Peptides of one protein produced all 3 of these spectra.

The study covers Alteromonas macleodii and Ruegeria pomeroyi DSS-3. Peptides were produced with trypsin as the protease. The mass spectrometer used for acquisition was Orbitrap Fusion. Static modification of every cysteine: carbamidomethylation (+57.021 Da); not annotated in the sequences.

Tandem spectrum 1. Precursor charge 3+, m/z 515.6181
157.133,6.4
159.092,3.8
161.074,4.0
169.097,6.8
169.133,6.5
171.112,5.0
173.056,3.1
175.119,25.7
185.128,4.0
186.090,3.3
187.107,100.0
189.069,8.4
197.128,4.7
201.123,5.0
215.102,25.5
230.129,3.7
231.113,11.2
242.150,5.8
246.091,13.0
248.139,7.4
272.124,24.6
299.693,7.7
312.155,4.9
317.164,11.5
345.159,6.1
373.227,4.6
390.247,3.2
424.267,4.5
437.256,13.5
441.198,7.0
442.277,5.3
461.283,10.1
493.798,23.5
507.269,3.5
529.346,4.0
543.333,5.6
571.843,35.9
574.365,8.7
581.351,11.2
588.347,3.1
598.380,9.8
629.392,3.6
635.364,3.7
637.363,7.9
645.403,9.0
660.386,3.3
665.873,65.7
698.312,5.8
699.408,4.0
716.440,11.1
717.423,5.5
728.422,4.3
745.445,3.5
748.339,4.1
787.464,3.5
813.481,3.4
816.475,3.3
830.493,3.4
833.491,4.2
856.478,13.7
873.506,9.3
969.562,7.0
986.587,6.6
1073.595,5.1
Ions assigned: 161.074: int. GM-CO; 171.112: int. IG; 175.119: y1; 187.107: a2; 189.069: int. GM; 215.102: b2; 242.150: int. IGA; 246.091: int. GMG; 272.124: b3; 299.693: y5^2; 345.159: int. VGMG; 373.227: y6^2; 424.267: int. PGLR; 437.256: y8^2; 493.798: y9^2; 543.333: y10^2; 571.843: y11^2; 581.351: y5-NH3; 598.380: y5; 637.363: y12^2; 665.873: y13^2; 728.422: y6-NH3; 745.445: y6; 856.478: y8-NH3; 873.506: y8; 969.562: y9-NH3; 986.587: y9
Proposed peptide: DVGMGVIGAFPGLRR
Match confidence: near certain
Probable second peptide in the scan: QFPVDEIAALASRK (3+), giving 390.247: y3; 461.283: y4; 574.365: y5; 645.403: y6; 716.440: y7; 1073.595: y10

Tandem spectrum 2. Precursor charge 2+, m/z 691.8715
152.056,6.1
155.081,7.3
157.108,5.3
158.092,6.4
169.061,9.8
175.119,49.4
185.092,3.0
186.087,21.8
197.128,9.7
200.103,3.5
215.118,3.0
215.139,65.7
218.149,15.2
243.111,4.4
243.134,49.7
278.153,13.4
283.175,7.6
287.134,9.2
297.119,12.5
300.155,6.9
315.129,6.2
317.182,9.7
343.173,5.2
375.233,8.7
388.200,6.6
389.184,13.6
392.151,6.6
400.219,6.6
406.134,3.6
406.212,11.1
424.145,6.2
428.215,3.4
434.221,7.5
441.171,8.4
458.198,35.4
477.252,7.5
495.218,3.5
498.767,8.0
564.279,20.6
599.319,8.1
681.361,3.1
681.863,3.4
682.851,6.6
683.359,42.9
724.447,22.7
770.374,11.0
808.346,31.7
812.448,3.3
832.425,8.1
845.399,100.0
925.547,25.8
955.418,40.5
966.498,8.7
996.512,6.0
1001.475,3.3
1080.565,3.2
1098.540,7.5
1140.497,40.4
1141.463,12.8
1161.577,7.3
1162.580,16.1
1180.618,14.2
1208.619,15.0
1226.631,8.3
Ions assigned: 157.108: y1-H2O; 158.092: y1-NH3; 175.119: y1; 200.103: int. GAA; 287.134: y2-NH3; 343.173: b3; 400.219: y3-NH3; 434.221: b9^2; 441.171: b4-NH3; 458.198: b4; 683.359: precursor-NH3^2; 770.374: b8; 812.448: y8; 925.547: y9; 966.498: b10; 1208.619: b12; 1226.631: y12
Proposed peptide: RGEDIGAAPVLER
Match confidence: near certain
Probable second peptide in the scan: LEGQFDESAQMK (2+), giving 243.134: b2; 278.153: y2; 300.155: b3; 406.212: y3; 428.215: b4; 564.279: y5; 808.346: y7; 955.418: y8; 1140.497: y10

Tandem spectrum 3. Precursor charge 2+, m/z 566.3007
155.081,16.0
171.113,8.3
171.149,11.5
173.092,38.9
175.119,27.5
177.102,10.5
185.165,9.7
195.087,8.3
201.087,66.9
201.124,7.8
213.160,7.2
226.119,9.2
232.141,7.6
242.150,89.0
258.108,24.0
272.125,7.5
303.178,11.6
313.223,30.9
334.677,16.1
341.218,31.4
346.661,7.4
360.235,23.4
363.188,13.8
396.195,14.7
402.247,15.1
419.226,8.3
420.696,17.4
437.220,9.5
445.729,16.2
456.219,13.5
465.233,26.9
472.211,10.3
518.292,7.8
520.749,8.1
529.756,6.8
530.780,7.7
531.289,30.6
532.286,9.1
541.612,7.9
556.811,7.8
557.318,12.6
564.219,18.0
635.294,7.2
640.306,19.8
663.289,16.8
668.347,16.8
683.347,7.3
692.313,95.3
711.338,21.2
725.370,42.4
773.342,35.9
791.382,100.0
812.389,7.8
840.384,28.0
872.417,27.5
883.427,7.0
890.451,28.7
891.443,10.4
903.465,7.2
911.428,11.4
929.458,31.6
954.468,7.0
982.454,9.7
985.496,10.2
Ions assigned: 242.150: b3; 313.223: a4; 341.218: b4; 346.661: y6^2; 360.235: y3; 396.195: y7^2; 437.220: y8-NH3^2; 445.729: y8^2; 530.780: y10^2; 635.294: y5; 692.313: y6; 791.382: y7; 890.451: y8; 985.496: b10
Proposed peptide: AGLVVGCDGRK
Match confidence: near certain
Probable second peptide in the scan: AEGFGHEVQR (2+), giving 175.119: y1; 201.087: b2; 258.108: b3; 303.178: y2; 402.247: y3; 531.289: y4; 668.347: y5; 725.370: y6; 929.458: y8

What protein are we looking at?
Ubiquinone biosynthesis hydroxylase, UbiH/UbiF/VisC/COQ6 family (SPO3419, Q5LMZ3, Ruegeria pomeroyi).

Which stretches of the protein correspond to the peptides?
AGLVVGCDGRK (173-183), RGEDIGAAPVLER (337-349), DVGMGVIGAFPGLRR (384-398).

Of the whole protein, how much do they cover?
The covered part amounts to 39 of 420 residues (9%).